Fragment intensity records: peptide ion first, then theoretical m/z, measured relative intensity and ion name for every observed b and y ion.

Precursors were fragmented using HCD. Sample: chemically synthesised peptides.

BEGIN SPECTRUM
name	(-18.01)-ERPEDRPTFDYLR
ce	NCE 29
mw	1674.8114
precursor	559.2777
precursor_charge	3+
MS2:
175.1190/42 "y1"
268.1404/68 "b2"
288.2030/2 "y2"
357.1845/1 "y5++"
383.1855/55 "b6++"
451.2664/60 "y3"
456.2347/10 "y7++"
494.2358/23 "b4"
534.2853/57 "y8++"
555.7700/3 "b9++"
566.2933/15 "y4"
591.7988/47 "y9++"
609.2627/32 "b5"
613.2834/100 "b10++"
656.3200/7 "y10++"
694.8151/26 "b11++"
704.8464/97 "y11++"
713.3617/12 "y5"
751.3572/27 "b12++"
814.4094/5 "y6"
911.4622/22 "y7"
END SPECTRUM

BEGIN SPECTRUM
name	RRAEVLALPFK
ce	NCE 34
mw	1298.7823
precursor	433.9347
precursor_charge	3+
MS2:
147.1128/18 "y1"
257.1483/7 "b4++"
294.1812/7 "y2"
306.6824/3 "b5++"
363.2245/17 "b6++"
391.2340/10 "y3"
398.7430/87 "b7++"
455.2851/100 "b8++"
503.8115/17 "b9++"
504.3181/10 "y4"
575.3552/2 "y5"
577.3456/6 "b10++"
612.3576/1 "b5"
725.4417/3 "b6"
796.4788/15 "b7"
909.5629/7 "b8"
END SPECTRUM

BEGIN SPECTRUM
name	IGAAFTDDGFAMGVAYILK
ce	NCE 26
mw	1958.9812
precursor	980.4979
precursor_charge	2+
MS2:
147.1128/16 "y1"
171.1128/13 "b2"
242.1499/49 "b3"
260.1969/45 "y2"
313.1870/52 "b4"
373.2809/37 "y3"
460.2554/48 "b5"
536.3442/39 "y4"
561.3031/14 "b6"
607.3813/65 "y5"
676.3301/27 "b7"
706.4498/11 "y6"
750.8738/6 "y14++"
763.4713/79 "y7"
791.3570/35 "b8"
824.4080/24 "y15++"
848.3785/8 "b9"
859.9266/17 "y16++"
894.5117/68 "y8"
923.9558/10 "y18++"
965.5488/100 "y9"
995.4469/21 "b10"
1066.4840/16 "b11"
1112.6173/30 "y10"
1169.6387/64 "y11"
1197.5245/14 "b12"
1254.5459/5 "b13"
1284.6656/51 "y12"
1353.6144/9 "b14"
1399.6926/67 "y13"
1424.6515/9 "b15"
1500.7402/95 "y14"
1587.7148/5 "b16"
1647.8087/29 "y15"
1700.7988/2 "b17"
END SPECTRUM

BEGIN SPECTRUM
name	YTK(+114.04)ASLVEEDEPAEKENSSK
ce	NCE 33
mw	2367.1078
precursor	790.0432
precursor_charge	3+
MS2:
147.1128/11 "y1"
234.1448/8 "y2"
265.1183/11 "b2"
321.1768/8 "y3"
435.2198/11 "y4"
495.2485/53 "y9++"
507.2562/15 "b3"
559.7698/5 "y10++"
564.2624/16 "y5"
578.2933/6 "b4"
617.2833/5 "y11++"
665.3253/6 "b5"
681.8046/11 "y12++"
692.3574/22 "y6"
746.3259/17 "y13++"
778.4094/14 "b6"
795.8601/16 "y14++"
821.4000/20 "y7"
852.4022/7 "y15++"
877.4778/9 "b7"
892.4371/23 "y8"
895.9182/17 "y16++"
931.4367/25 "y17++"
989.4898/100 "y9"
1052.5056/14 "y18++"
1118.5323/20 "y10"
1233.5593/15 "y11"
1362.6019/16 "y12"
1491.6445/18 "y13"
END SPECTRUM

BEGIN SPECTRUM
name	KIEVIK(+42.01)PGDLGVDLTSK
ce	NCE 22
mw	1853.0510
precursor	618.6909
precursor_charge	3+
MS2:
335.1925/2 "y3"
371.2289/2 "b3"
377.2471/56 "b6++"
416.7424/11 "y8++"
425.7735/3 "b7++"
470.2973/6 "b4"
511.7977/18 "b9++"
551.2930/100 "y11++"
563.3035/13 "y5"
568.3397/19 "b10++"
583.3813/36 "b5"
596.8505/10 "b11++"
636.3457/40 "y12++"
646.3846/5 "b12++"
662.3719/12 "y6"
719.3934/77 "y7"
753.4869/75 "b6"
806.9432/2 "y15++"
810.9640/2 "b15++"
832.4775/21 "y8"
947.5044/7 "y9"
1004.5259/7 "y10"
1022.5881/28 "b9"
1101.5786/75 "y11"
END SPECTRUM

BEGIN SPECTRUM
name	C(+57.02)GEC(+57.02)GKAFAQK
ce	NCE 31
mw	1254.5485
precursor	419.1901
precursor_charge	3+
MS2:
147.1128/52 "y1"
218.0594/25 "b2"
247.1421/4 "y4++"
275.1714/14 "y2"
346.2085/46 "y3"
346.6282/2 "b6++"
346.7081/5 "y6++"
347.1020/31 "b3"
375.2189/23 "y7++"
382.1467/6 "b7++"
455.2342/77 "y8++"
455.6809/5 "b8++"
491.1995/6 "b9++"
493.2769/45 "y4"
507.1326/7 "b4"
519.7555/20 "y9++"
548.2662/100 "y10++"
555.2288/2 "b10++"
564.1541/6 "b5"
564.3140/59 "y5"
692.2491/6 "b6"
749.4304/20 "y7"
763.2862/8 "b7"
909.4611/9 "y8"
910.3546/2 "b8"
981.3917/4 "b9"
END SPECTRUM

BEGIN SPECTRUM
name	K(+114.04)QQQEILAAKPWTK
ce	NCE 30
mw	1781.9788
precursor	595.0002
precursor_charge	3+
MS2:
147.1128/18 "y1"
248.1605/14 "y2"
250.1348/2 "b3++"
314.1641/7 "b4++"
330.1974/4 "y5++"
365.7159/7 "y6++"
371.2037/19 "b2"
378.6854/36 "b5++"
401.2345/31 "y7++"
434.2398/4 "y3"
435.2274/18 "b6++"
457.7766/39 "y8++"
491.7694/7 "b7++"
499.2623/15 "b3"
514.3186/9 "y9++"
527.2880/5 "b8++"
531.2925/100 "y4"
578.8398/4 "y10++"
627.3209/21 "b4"
642.8691/6 "y11++"
659.3875/24 "y5"
706.8984/18 "y12++"
730.4246/49 "y6"
756.3635/87 "b5"
768.4201/6 "b12++"
770.9277/10 "y13++"
801.4617/98 "y7"
818.9439/1 "b13++"
869.4476/50 "b6"
914.5458/66 "y8"
982.5316/8 "b7"
1027.6299/8 "y9"
1053.5687/3 "b8"
1124.6058/5 "b9"
1156.6725/3 "y10"
END SPECTRUM